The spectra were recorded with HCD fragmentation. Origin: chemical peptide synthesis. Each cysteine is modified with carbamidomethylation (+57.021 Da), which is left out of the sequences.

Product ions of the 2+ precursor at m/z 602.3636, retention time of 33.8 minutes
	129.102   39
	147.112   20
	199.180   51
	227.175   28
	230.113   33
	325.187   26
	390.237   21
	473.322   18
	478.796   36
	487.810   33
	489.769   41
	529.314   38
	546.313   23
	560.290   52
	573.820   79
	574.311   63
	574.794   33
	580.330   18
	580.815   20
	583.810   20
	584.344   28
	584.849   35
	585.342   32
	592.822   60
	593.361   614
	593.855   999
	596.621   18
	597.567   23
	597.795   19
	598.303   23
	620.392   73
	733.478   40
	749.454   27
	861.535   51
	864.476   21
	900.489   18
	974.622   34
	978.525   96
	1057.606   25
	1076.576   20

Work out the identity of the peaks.
593.855 prec-NH3^2, 593.361 prec-H2O^2, 620.392 y5, 861.535 y7, 733.478 y6, 129.102 y1-H2O, 529.314 b9^2, 974.622 y8, 487.810 y8^2, 230.113 b2, 584.344 b5, 325.187 b3-H2O, 147.112 y1, 473.322 y4

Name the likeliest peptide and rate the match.
1. QTIQIFARVK - 0.99

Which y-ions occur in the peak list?
y1, y4, y5, y6, y7 and y8.

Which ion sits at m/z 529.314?
m/z 529.314: b9^2, the first 9 residues (QTIQIFARV), charge 2+.

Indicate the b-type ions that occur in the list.
b2, b5 and b9.